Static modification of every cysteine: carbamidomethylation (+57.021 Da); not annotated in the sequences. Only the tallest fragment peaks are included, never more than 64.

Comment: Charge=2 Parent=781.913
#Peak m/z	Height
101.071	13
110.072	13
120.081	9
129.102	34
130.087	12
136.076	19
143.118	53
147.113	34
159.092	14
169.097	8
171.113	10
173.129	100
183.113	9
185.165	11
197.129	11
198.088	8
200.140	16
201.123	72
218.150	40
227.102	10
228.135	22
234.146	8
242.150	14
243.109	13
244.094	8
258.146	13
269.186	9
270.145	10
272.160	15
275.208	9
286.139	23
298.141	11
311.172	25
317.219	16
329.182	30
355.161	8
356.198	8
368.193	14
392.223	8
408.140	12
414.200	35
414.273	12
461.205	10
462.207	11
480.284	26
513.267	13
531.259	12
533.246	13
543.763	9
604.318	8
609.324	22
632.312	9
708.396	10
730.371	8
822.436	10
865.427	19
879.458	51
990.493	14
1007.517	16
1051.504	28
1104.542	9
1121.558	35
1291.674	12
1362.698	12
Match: SIAGLNQGNVEYVAK, probability 99%
Formula: C68H111N19O23
Monoisotopic mass: 1561.8100 Da
Intensity explained: 65%
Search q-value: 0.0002
Taxon: Saccharomyces cerevisiae
Measured neutral mass: 1561.811 Da
Stretches of unproven order: S1-I2
Fragment matches: 101.071 is imm(Q), 129.102 is y1-H2O, 130.087 is y1-NH3, 136.076 is imm(Y), 143.118 is internal GL-CO, 147.113 is y1, 171.113 is internal GL, 173.129 is a2, 183.113 is b2-H2O, 200.140 is y2-H2O, 201.123 is b2, 218.150 is y2, 228.135 is internal LN, 242.150 is internal IAG, 243.109 is internal NQ, 272.160 is b3, 311.172 is b4-H2O, 317.219 is y3, 329.182 is b4, 480.284 is y4, 609.324 is y5, 708.396 is y6, 822.436 is y7, 879.458 is y8, 990.493 is y9-NH3, 1007.517 is y9, 1104.542 is y10-NH3, 1121.558 is y10, 1291.674 is y12, 1362.698 is y13

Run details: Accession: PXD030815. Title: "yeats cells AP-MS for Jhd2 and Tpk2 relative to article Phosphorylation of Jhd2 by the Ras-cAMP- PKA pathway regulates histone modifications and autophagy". The biological source of the sample is Saccharomyces cerevisiae. Conditions of this sample: material: affinity-purified protein complexes from cell lysate; medium: YPD rich medium; time: grown to OD600 1.0; extract: anti-FLAG or IgG bead affinity purification, on-bead trypsin digest. The proteins were cleaved with trypsin. Precursors were fragmented using HCD; instrument: Q Exactive HF.